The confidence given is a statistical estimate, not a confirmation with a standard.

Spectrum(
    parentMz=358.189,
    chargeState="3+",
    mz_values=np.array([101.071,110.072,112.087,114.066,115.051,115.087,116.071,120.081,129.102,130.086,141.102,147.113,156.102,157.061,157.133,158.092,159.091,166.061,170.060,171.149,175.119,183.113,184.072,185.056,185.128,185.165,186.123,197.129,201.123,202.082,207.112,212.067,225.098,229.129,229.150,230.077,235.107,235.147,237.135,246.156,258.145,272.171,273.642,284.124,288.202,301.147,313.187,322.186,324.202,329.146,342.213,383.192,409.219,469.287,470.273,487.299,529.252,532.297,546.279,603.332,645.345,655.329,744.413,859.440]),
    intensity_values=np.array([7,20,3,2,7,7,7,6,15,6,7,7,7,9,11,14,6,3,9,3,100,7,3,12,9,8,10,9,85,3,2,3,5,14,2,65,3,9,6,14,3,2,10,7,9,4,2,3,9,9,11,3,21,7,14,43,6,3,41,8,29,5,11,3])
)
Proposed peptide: VNN(deam)VVHSFR [65%]; else VN(deam)NVVHSFR [35%]
Too few site-determining ions to place the modification firmly.
Protein's organism: Neurospora crassa
Neutral mass: 1071.545 Da
Ion assignments (top candidate):
Imm-H: 110.072
Imm-R-17: 112.087
Imm-F: 120.081
y1-17: 158.092
y1: 175.119
a2: 186.123
y4^2: 273.642
a3: 301.147
y2: 322.186
b3: 329.146
y3: 409.219
y4-17: 529.252
y4: 546.279
y5: 645.345
y6: 744.413
y7: 859.440

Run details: Species: Neurospora crassa. Sample conditions: strain: FGSC 2489; genotype: wild type; medium: Vogel's salts, pre-grown on 2% sucrose; treatment: glucomannodextrins; dose: 2 mM; time: 2 minute. Proteins were digested with trypsin. Which instrument? Q Exactive.